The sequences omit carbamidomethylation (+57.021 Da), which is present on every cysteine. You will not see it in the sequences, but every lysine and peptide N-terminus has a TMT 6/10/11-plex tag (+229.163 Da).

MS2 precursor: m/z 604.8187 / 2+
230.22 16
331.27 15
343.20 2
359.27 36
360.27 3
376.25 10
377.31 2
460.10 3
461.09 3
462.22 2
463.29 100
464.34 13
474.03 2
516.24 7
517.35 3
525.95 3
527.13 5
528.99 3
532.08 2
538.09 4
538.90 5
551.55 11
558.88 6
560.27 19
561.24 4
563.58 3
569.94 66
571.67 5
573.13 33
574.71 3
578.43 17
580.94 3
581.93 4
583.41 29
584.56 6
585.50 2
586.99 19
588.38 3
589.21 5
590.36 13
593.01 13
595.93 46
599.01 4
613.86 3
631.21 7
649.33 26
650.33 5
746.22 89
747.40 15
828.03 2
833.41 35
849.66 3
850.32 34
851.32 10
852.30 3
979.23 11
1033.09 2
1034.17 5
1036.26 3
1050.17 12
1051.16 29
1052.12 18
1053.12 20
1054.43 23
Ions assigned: [(850.32, "y7"), (331.27, "a1"), (359.27, "y3 or b1"), (595.93, "p-H2O++"), (851.32, "y7 isotope")]
Shortlist: {"EMSSWIAR": "55%", "TWLDSMAR": "15%"}
Another sequence also explains some of the peaks.

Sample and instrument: Species of origin: Homo sapiens. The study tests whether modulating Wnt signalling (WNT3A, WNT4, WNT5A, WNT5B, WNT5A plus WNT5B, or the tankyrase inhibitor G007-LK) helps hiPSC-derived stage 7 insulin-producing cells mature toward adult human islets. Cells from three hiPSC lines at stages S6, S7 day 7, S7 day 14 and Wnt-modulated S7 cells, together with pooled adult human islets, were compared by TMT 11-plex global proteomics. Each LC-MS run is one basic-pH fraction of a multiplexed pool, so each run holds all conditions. The sample: run type: fraction series; material: hiPSC-derived pancreatic endocrine cells and adult pancreatic islets (mixed in TMT pool); extract: basic pH reversed-phase peptide fraction. The protease here was trypsin. Instrument used: Orbitrap Fusion. Fragmentation used: CID. MS2 resolution: low (0.5 m/z tolerance).